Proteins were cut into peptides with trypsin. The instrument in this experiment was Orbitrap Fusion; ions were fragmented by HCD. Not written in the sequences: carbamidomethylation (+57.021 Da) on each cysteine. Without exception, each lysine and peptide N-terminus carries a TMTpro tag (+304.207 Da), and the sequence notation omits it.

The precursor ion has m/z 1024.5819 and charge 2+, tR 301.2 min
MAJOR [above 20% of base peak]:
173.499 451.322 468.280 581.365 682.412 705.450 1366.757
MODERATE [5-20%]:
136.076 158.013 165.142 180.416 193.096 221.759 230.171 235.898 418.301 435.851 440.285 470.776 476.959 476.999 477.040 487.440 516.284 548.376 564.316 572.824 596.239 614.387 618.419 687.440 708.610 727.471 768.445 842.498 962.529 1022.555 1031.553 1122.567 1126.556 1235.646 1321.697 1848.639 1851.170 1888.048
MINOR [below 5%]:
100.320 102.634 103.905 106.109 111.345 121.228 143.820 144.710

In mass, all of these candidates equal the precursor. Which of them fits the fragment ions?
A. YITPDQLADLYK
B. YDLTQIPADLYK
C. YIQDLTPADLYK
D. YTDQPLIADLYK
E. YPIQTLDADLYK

Best fit: A

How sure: 99%
Fragment annotation: immonium Y (136.076); a1 (440.285); y1 (451.322); b1 (468.280); b2 (581.365); y2 (614.387); b3 (682.412); y3 (727.471); y4 (842.498); b6 (1022.555); b9 (1321.697); y9 (1366.757)